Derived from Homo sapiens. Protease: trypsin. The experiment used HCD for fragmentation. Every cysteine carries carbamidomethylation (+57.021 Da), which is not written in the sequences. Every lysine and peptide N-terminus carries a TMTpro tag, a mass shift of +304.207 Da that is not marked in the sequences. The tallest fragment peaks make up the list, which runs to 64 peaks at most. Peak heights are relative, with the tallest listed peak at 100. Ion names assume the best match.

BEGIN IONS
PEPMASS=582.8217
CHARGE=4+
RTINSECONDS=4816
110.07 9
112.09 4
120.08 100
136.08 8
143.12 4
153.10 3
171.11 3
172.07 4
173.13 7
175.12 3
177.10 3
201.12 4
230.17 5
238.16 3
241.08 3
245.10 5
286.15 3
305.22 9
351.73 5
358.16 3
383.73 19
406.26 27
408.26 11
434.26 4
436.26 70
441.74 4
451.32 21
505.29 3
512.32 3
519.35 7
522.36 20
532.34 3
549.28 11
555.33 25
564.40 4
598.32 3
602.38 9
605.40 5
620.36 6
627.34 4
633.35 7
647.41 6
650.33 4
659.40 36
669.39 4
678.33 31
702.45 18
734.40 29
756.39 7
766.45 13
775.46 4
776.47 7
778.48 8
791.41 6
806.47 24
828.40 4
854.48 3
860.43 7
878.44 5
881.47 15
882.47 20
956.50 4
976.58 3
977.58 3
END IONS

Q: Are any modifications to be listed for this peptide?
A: Yes, this peptide carries oxidation on M15.

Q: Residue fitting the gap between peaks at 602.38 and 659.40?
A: Peak-to-peak difference 57.02; matches glycine (G), residue mass 57.02.

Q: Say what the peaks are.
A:
m/z 120.08: imm(F)
m/z 305.22: cleaved tag
m/z 351.73: y4-CH4SO^2
m/z 383.73: y4^2
m/z 406.26: b1
m/z 451.32: y1
m/z 522.36: y2
m/z 602.38: b3
m/z 605.40: y3-CH4SO
m/z 659.40: b4
m/z 669.39: y3
m/z 702.45: y4-CH4SO
m/z 766.45: y4
m/z 778.48: a5
m/z 806.47: b5
m/z 976.58: b7
m/z 977.58: b7 M+1

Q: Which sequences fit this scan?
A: TPVGFIGLGNMGNPM(ox)AK
Match confidence: 99%